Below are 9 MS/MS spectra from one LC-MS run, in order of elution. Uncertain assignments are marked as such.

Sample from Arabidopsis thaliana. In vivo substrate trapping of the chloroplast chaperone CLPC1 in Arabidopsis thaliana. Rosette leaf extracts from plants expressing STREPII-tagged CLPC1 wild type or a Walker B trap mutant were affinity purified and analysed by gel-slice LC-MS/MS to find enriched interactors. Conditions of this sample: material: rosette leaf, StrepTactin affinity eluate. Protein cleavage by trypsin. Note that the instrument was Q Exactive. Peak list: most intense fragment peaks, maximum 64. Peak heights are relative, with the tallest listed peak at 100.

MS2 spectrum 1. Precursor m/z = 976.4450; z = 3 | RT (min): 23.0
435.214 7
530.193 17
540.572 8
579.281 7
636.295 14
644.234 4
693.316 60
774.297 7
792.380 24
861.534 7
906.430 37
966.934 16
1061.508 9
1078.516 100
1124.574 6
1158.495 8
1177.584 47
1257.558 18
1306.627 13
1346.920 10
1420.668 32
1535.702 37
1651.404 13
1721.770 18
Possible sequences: unknown
A peptide near this m/z would explain some peaks: MVGENNEVTANVGGGSSSNK (2+, m/z 975.95): 636.295 is y7 | 693.316 is y8 | 792.380 is y9 | 906.430 is y10 | 1078.516 is y12 | 1177.584 is y13 | 1306.627 is y14 | 1420.668 is y15

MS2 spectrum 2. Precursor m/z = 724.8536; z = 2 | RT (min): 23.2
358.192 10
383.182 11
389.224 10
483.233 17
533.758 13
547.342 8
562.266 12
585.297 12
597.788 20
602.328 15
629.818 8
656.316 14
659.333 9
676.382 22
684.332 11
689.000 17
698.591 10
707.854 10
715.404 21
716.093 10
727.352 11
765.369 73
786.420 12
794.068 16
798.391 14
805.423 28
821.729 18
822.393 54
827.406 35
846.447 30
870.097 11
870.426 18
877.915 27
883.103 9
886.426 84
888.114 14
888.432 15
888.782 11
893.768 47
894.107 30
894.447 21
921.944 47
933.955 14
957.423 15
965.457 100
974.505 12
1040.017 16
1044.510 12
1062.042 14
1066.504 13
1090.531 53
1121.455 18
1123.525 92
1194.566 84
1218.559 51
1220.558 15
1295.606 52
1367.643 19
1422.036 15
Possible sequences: none found

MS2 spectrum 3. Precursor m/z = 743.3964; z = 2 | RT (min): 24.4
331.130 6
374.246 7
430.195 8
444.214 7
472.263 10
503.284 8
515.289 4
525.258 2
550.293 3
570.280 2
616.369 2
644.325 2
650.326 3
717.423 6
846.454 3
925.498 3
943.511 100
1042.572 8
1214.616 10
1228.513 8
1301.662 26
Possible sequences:
1) IASGDVPETIEGK[Acetyl]K [0.99]
Modifications: acetylation on K13
Monoisotopic mass: 1484.7722 Da
Explained intensity: 85%
From protein: Chaperone protein ClpC1, chloroplastic (CLPC1, Q9FI56)
Residues whose order the peaks leave open: I1-A2, G4-D5, G12-K14
Peak annotations: 374.246 is y3 | 444.214 is b5 | 472.263 is y8²⁺ | 503.284 is y4 | 525.258 is b6-H2O | 570.280 is PETIE internal | 616.369 is y5 | 717.423 is y6 | 846.454 is y7 | 925.498 is y8-H2O | 943.511 is y8 | 1042.572 is y9 | 1214.616 is y11 | 1301.662 is y12

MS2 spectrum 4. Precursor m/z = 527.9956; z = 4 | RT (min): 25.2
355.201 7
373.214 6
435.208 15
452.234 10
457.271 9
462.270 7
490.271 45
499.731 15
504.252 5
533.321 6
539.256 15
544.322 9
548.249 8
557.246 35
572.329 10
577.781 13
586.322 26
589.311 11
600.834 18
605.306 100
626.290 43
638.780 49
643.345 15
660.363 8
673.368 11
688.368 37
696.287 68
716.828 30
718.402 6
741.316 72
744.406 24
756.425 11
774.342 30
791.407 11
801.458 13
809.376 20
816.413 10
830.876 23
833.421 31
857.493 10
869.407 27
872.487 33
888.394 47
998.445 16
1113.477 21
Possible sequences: no reliable match

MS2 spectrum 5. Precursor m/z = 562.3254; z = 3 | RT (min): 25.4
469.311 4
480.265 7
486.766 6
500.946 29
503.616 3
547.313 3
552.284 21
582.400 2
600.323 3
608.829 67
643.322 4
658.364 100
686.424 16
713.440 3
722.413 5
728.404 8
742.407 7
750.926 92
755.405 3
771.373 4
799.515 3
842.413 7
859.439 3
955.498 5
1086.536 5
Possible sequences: no peptide assigned

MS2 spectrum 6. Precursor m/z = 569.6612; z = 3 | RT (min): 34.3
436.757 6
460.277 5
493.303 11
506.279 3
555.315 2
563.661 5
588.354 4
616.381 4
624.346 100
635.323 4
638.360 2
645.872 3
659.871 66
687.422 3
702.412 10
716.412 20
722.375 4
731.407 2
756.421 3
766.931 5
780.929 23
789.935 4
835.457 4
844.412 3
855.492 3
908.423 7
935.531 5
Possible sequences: unknown

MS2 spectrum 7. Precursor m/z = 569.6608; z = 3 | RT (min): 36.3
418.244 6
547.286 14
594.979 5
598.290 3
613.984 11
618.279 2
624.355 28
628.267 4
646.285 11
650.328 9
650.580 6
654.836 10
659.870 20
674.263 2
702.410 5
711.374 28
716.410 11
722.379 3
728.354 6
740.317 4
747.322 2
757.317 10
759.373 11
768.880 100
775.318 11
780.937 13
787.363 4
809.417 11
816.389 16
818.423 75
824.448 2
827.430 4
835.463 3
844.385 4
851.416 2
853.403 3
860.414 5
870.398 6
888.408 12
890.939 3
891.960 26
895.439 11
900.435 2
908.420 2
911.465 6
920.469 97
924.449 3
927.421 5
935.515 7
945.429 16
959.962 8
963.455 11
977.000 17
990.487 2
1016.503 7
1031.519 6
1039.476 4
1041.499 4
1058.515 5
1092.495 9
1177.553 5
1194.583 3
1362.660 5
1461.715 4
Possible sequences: unknown

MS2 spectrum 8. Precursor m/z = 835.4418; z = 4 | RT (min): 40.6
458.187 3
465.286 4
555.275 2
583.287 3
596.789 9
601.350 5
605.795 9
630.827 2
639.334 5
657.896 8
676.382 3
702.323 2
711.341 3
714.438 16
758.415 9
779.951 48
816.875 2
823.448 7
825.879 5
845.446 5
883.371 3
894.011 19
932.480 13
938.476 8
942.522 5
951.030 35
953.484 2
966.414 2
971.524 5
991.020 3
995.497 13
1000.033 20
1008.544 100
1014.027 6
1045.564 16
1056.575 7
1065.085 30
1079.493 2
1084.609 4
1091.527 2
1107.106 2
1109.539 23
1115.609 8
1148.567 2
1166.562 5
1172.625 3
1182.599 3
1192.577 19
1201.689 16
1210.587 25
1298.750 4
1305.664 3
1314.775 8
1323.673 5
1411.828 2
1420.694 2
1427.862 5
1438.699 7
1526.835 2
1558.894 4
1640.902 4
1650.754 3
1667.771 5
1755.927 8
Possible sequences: unknown

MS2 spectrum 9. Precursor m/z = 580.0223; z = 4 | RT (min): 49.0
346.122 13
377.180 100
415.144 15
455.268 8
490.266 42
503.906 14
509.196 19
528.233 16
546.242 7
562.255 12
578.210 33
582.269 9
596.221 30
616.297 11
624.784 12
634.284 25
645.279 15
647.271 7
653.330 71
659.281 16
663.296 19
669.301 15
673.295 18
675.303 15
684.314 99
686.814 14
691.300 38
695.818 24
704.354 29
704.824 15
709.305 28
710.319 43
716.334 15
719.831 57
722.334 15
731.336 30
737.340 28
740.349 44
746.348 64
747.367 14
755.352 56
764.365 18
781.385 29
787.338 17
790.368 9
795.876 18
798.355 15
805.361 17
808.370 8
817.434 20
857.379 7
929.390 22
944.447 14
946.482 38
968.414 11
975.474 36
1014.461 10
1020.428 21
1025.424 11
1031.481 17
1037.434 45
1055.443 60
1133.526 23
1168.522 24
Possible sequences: unknown